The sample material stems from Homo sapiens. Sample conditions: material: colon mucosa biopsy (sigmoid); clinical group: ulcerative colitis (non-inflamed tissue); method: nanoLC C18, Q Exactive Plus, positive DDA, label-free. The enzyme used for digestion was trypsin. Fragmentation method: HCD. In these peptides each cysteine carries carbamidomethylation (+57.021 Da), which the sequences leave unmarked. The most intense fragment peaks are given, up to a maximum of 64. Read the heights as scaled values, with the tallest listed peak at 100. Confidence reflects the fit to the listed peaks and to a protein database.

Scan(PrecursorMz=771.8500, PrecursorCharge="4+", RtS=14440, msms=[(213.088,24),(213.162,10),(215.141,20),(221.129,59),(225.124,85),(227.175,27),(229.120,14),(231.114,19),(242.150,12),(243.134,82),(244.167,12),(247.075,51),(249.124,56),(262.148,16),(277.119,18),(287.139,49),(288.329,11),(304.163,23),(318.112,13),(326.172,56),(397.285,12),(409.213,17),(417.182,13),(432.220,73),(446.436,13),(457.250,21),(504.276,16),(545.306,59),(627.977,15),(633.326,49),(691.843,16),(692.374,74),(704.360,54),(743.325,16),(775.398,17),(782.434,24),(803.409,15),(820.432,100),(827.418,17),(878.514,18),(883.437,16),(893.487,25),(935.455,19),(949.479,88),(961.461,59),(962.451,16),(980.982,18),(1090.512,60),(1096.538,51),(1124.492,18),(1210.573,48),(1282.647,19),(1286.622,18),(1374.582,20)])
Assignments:
m/z 304.163: y2 +ER
m/z 432.220: y3 +Q
m/z 545.306: y4 +L
m/z 692.374: y5 +F
m/z 820.432: y6 +Q
m/z 949.479: y7 +E
m/z 1096.538: y8 +F
m/z 249.124: b2 +FT
m/z 287.139: y2-NH3
m/z 803.409: y6-NH3
m/z 231.114: b2-H2O
m/z 221.129: a2
m/z 318.112: internal-MDA
m/z 326.172: internal-PVE
m/z 417.182: internal-DGIM
Best hit: FTLDCTHPVEDGIMDAAN[+0.9840]FEQFLQER
How sure: 50%
Other contenders: FTLDCTHPVEDGIMDAANFEQFLQER selected as M+1 - 40%
From protein: Large ribosomal subunit protein eL22 (RPL22, P35268)
Location: 21-46